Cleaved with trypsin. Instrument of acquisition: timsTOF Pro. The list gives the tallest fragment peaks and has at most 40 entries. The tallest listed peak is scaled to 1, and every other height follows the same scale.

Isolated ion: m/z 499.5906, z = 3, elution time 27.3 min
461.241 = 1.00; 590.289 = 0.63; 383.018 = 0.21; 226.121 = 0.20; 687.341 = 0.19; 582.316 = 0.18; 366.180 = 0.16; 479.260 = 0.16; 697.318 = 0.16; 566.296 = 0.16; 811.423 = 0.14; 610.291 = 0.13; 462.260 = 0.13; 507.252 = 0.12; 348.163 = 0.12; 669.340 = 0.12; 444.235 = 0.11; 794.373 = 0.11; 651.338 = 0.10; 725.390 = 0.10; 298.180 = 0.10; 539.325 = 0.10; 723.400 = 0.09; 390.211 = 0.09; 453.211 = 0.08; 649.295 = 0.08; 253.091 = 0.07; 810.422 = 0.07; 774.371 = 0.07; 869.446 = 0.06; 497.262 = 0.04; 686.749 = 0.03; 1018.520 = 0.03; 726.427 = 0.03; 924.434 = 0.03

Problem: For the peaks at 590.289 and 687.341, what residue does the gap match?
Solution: The observed gap, 97.052, agrees with the residue mass of proline (P), 97.053.

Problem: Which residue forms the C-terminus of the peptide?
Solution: Arginine, written R.

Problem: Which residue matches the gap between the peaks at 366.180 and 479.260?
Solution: The peaks are 113.080 apart, matching leucine or isoleucine (L/I) with residue mass 113.084.

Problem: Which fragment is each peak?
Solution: y3 (390.211), y4 (461.241), y5 (590.289), y6 (687.341), y7 (774.371), y8^2 (444.235), y10^2 (566.296), b3 (366.180), b4 (479.260), b5 (610.291), b6 (723.400), b7 (810.422), y6-H2O (669.340), y8-H2O (869.446), b3-H2O (348.163), b9-H2O (1018.520), DH internal (253.091)

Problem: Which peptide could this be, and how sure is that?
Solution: IDHLMLSPEATNR
Reliability: confident
Alternative assignments: none

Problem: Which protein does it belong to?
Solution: Xth-1, exodeoxyribonuclease III (xth-1, Q57DN4), residues 220 to 232.

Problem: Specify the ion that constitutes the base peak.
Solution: The annotation at m/z 461.241 is y4, which stands for the last 4 residues (ATNR), charge 1+.

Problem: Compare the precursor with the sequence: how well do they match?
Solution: Error +3.1 ppm vs. calculated m/z 499.5890.